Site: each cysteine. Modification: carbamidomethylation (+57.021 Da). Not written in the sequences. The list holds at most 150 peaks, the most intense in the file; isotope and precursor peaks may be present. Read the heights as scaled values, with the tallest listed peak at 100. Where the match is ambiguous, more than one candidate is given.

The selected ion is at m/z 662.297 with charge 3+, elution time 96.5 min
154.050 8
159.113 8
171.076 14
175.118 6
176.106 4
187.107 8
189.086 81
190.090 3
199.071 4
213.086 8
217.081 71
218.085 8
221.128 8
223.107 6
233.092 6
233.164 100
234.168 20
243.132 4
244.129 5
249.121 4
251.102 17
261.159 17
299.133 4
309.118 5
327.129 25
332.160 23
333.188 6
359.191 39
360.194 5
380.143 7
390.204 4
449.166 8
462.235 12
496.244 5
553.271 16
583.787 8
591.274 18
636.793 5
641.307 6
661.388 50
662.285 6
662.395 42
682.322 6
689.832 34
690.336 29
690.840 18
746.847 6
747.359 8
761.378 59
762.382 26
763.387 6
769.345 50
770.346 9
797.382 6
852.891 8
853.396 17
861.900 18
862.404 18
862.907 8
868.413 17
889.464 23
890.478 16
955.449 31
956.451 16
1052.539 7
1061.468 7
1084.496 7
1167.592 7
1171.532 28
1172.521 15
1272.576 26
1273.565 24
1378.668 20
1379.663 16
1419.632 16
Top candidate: SEYSVFTSESVSEGHPDK
Match probability: 99%
Runners-up: none close
Elemental formula: C85H125N21O34; From protein: S-adenosylmethionine synthase (metK, Q9I5Z0); Position in protein: 2-19; Taxon: Pseudomonas aeruginosa; Neutral mass: 1983.869 Da; Order not shown by the fragments: S1-E2, S4-V5, P16-K18
Annotated peaks: a2 189.086, b2 217.081, y7 769.345, y3 359.191, y9 955.449, y11 1171.532, y12 1272.576, y8 868.413, int. YS 251.102, y5 553.271, y9 isotope 956.451, y13 1419.632, y7 isotope 770.346, b4-H2O 449.166, int. SV 187.107, int. FT-CO 221.128, int. PD 213.086, int. SV-CO 159.113, b2 isotope 218.085, b3 380.143, y10 1084.496, int. YS-CO 223.107, y6 682.322, int. YS-H2O 233.092, y12++ 636.793, y3 isotope 360.194, y4 496.244, y2-H2O 244.129, int. FT 249.121, b2-H2O 199.071, a2 isotope 190.090
Probably mixed in: FIETNPDNYKGIEESAR, charge 3, m/z 661.65; its peaks: y1 175.118, b2 261.159, y3 333.188, b3 390.204, y5 591.274, y7 761.378, y9 1052.539

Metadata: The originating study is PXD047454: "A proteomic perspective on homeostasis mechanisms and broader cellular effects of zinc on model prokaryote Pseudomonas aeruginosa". Organism of origin: Pseudomonas aeruginosa PAO1. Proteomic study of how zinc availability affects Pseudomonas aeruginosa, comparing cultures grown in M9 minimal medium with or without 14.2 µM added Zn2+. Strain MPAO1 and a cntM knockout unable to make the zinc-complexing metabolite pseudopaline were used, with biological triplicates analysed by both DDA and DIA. Recorded for this sample: material: cells; medium: M9 minimal medium; time: 16 h (mid-log phase). Peptides were generated by digestion with trypsin. Recorded on Q Exactive.